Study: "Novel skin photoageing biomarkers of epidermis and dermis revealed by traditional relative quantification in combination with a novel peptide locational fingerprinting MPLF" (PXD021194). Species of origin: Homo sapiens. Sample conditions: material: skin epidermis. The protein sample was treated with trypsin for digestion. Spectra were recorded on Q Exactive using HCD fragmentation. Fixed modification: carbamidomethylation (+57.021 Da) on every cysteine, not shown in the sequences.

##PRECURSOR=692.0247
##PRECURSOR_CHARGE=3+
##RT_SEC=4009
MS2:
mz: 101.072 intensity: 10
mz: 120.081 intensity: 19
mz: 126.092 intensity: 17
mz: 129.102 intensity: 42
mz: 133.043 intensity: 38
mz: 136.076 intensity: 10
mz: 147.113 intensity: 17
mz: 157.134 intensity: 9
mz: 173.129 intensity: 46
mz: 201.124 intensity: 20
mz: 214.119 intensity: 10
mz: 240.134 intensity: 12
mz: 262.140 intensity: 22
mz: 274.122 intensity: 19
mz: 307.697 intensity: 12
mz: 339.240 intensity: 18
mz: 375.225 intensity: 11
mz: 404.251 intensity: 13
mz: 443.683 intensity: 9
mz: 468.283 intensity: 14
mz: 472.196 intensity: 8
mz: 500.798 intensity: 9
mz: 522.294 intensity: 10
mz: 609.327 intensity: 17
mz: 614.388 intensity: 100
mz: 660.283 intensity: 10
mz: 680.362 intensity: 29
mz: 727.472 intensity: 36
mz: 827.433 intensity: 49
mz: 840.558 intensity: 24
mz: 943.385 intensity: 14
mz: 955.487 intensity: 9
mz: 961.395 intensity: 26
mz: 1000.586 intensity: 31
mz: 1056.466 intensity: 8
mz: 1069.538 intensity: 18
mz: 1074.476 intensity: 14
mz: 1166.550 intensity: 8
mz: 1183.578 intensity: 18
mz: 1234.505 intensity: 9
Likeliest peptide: no peptide assigned